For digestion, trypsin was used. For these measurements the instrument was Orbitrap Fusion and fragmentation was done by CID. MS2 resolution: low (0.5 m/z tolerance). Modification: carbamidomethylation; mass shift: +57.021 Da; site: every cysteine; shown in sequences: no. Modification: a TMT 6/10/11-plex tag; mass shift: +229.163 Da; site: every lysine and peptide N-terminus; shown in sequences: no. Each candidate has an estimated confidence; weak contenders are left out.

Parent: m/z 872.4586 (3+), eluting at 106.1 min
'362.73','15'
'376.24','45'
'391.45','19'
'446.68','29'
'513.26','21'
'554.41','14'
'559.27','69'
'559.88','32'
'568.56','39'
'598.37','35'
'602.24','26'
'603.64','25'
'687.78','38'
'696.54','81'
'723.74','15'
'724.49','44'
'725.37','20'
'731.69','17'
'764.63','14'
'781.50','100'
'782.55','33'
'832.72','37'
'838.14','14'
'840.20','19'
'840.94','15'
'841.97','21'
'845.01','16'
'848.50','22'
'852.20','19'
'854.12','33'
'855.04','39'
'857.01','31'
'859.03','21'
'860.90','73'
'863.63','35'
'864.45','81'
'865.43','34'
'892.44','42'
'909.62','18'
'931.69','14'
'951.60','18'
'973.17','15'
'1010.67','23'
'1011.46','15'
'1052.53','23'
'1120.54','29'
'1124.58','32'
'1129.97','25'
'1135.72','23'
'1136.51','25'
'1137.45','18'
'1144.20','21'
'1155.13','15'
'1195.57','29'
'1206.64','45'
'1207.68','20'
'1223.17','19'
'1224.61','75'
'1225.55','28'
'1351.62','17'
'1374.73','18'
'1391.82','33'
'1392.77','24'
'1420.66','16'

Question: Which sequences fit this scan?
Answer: VLCFDSTTAPVANTQGPNHK (0.99)

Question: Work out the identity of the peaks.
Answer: 376.24 -> y1 +K, 513.26 -> y2 +H, 724.49 -> y4 +PN, 362.73 -> y4^2+, 781.50 -> y5 +G, 391.45 -> y5^2+, 1010.67 -> y7 +TQ, 1124.58 -> y8 +N, 1195.57 -> y9 +A, 598.37 -> y9^2+, 1391.82 -> y11 +PV, 696.54 -> y11^2+, 832.72 -> y14^2+ +TTA, 1144.20 -> y19^2+, 602.24 -> b3 +VLC, 864.45 -> b5 +FD, 951.60 -> b6 +S, 1052.53 -> b7 +T, 1224.61 -> b9 +TA, 1420.66 -> b11 +PV, 854.12 -> b14^2+ +ANT, 1120.54 -> b19^2+, 892.44 -> y6-17, 1374.73 -> y11-17, 1206.64 -> b9-18, 845.01 -> b14-18^2+, 725.37 -> y4 13C, 865.43 -> b5 13C, 1207.68 -> b9-18 13C, 1225.55 -> b9 13C, 1392.77 -> y11 13C

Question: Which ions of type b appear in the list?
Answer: b3, b5, b6, b7, b9, b11, b14 and b19.

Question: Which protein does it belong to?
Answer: Protein NPAT (NPAT, Q14207), residues 1063 to 1082.

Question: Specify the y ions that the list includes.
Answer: y1, y2, y4, y5, y7, y8, y9, y11, y14 and y19.